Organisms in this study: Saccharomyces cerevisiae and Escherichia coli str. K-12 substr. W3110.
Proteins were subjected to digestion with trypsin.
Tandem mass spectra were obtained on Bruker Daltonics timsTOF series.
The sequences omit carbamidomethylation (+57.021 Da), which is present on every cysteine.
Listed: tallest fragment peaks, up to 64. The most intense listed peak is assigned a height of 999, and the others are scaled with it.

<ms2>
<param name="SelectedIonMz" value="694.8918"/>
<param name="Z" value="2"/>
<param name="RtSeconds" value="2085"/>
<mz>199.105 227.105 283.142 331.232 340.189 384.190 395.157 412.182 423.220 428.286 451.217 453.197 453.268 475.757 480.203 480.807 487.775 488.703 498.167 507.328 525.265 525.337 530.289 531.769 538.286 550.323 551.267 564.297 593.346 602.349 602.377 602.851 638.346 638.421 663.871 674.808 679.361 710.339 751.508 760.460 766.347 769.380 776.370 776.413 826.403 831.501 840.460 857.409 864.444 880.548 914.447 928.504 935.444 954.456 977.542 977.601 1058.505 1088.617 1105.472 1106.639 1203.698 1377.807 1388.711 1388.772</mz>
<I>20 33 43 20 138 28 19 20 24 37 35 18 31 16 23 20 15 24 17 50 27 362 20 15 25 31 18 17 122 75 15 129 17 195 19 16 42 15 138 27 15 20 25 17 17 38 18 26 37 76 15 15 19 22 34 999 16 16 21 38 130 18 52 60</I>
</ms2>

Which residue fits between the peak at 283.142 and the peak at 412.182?
Between the peaks lies a gap of 129.040, matching glutamate (E), for which the residue mass is 129.043.

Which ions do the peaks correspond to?
331.23 y3
428.29 y4
525.34 y5
638.42 y6
751.51 y7
880.55 y8
977.60 y9
1106.64 y10
1203.70 y11
602.35 y11^2
283.14 b3
412.18 b4
864.44 b8
593.35 y11-H2O^2
395.16 b4-NH3
1388.77 precursor
453.20 internal-PEPE
453.27 internal-PEIL
550.32 internal-PEILP
679.36 internal-PEPEIL

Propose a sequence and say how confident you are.
ANPEPEILPPLAK
Confidence in the match: 0.99

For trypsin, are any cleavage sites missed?
Missed cleavages: none.